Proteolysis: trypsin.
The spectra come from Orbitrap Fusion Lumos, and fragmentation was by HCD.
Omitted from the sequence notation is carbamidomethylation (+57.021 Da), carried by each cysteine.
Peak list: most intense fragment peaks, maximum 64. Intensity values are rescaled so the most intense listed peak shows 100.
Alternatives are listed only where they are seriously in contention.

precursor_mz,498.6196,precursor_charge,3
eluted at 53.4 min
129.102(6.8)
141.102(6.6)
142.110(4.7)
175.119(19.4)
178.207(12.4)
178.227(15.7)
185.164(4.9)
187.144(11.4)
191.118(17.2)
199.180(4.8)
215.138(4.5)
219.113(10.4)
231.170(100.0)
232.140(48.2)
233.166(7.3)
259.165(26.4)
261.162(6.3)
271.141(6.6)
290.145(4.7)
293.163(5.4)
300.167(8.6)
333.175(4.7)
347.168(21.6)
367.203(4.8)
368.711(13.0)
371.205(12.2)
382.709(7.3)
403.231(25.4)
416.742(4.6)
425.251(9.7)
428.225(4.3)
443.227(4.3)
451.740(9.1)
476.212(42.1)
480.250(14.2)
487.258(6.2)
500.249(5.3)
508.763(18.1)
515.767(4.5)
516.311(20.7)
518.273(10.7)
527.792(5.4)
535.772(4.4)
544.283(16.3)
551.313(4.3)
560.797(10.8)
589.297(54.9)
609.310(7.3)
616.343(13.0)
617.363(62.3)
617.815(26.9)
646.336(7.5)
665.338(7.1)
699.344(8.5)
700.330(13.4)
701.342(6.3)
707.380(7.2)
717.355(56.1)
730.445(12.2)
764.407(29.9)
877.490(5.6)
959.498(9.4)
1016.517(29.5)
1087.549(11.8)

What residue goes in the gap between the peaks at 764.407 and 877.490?
It works out to 113.083, which fits leucine or isoleucine (L/I) (residue mass 113.084).

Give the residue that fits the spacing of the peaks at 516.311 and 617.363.
The distance between the peaks is 101.052, which fits the residue mass of threonine (T), 101.048.

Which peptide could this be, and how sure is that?
LK(+114.04)HGDVITIIDR (near certain)

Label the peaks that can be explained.
y1+ (175.119) | y2+ (290.145) | y3+ (403.231) | y4+ (516.311) | y5+ (617.363) | y6+ (730.445) | b5+ (665.338) | b5++ (333.175) | b6+ (764.407) | b6++ (382.709) | b7+ (877.490)